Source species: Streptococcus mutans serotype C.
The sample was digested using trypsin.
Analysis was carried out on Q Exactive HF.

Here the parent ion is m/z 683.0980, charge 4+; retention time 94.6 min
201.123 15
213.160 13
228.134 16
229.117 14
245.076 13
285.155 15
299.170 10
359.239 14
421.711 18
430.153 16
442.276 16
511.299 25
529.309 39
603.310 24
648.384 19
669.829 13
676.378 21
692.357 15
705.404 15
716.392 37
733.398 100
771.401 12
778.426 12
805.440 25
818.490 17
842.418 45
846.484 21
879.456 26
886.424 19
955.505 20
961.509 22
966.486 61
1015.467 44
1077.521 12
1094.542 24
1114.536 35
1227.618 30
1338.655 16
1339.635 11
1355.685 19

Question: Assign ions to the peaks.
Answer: 771.401 (y7), 886.424 (y8 +D), 1015.467 (y9 +E), 1114.536 (y10 +V), 1227.618 (y11 +L), 1355.685 (y12 +Q), 442.276 (b4), 529.309 (b5 +S), 676.378 (b6 +F), 733.398 (b7 +G), 846.484 (b8 +L), 961.509 (b9 +D), 201.123 (y2-17), 1338.655 (y12-17), 669.829 (y12-17^2), 511.299 (b5-18), 648.384 (a6), 705.404 (a7), 818.490 (a8), 213.160 (int. LV), 228.134 (int. VQ), 229.117 (int. LD), 245.076 (int. DE), 285.155 (int. NAV), 299.170 (int. AVQ), 430.153 (int. DENA)

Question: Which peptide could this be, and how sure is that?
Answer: RTLASFGLDENAVQLVEDTSHEVAK
Match confidence: 99%
Looks chimeric with: LM[+15.9949]RPEAQIQSYIEDALR, charge 3, m/z 683.69; its peaks: 359.239 (y3), 603.310 (y5), 716.392 (y6), 842.418 (b7), 879.456 (y7), 955.505 (b8), 966.486 (y8), 1094.542 (y9)